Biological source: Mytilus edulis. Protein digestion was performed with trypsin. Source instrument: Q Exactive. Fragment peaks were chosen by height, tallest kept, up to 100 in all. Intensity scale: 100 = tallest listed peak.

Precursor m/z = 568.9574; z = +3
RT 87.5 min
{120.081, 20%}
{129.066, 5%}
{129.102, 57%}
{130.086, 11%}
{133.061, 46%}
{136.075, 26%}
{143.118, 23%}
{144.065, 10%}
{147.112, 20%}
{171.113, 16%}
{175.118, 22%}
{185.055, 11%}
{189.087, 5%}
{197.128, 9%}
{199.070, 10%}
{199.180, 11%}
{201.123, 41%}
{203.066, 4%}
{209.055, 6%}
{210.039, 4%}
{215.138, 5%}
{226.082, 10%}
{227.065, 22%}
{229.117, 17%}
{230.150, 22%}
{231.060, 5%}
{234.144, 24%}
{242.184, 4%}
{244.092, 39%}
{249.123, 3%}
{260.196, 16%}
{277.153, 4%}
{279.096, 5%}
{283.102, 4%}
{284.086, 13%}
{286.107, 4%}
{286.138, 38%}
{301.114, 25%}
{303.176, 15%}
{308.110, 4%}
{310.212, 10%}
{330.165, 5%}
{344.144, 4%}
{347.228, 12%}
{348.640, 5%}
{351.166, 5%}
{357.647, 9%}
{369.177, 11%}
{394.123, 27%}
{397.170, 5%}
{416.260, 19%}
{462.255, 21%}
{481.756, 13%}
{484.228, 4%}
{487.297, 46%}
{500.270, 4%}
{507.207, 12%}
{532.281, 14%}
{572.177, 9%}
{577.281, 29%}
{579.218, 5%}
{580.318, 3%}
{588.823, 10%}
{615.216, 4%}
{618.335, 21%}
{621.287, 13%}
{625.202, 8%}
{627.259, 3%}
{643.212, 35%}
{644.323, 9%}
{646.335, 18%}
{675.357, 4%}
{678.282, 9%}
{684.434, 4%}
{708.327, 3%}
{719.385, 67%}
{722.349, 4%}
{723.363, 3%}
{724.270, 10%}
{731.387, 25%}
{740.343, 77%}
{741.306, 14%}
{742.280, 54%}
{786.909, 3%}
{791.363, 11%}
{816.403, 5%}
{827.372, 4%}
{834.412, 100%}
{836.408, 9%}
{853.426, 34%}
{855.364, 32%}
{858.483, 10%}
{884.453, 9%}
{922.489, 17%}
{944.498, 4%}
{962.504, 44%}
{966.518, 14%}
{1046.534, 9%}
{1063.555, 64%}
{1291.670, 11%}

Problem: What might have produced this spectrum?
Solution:
1. DQGIDITKDTMALQR [0.99]

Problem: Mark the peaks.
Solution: 834.412: y7+, 719.385: y6+, 1063.555: y9+, 487.297: y4+, 962.504: y8+, 244.092: b2+, 286.138: internal GID, 731.387: y13++, 301.114: b3+, 175.118: y1+, 227.065: b2-NH3+, 618.335: y5+, 416.260: y3+, 646.335: y11++, 303.176: y2+, 532.281: y9++, 481.756: y8++, 284.086: b3-NH3+, 1291.670: y11+, 226.082: b2-H2O+, 588.823: y10++, 1046.534: y9-NH3+, 330.165: internal DIT, 816.403: y7-H2O+, 397.170: b4-NH3+, 283.102: b3-H2O+, 944.498: y8-H2O+, 786.909: y14-NH3++

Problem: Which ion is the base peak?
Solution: The annotation at m/z 834.412 is y7+, which stands for the last 7 residues (DTMALQR), charge 1+.

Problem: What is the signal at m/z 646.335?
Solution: You are looking at y11++ at m/z 646.335, which corresponds to the last 11 residues (DITKDTMALQR), charge 2+.

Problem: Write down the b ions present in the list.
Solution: b2 and b3.

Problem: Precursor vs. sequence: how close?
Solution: The mass error is -0.5 ppm, as the calculated m/z is 568.9577.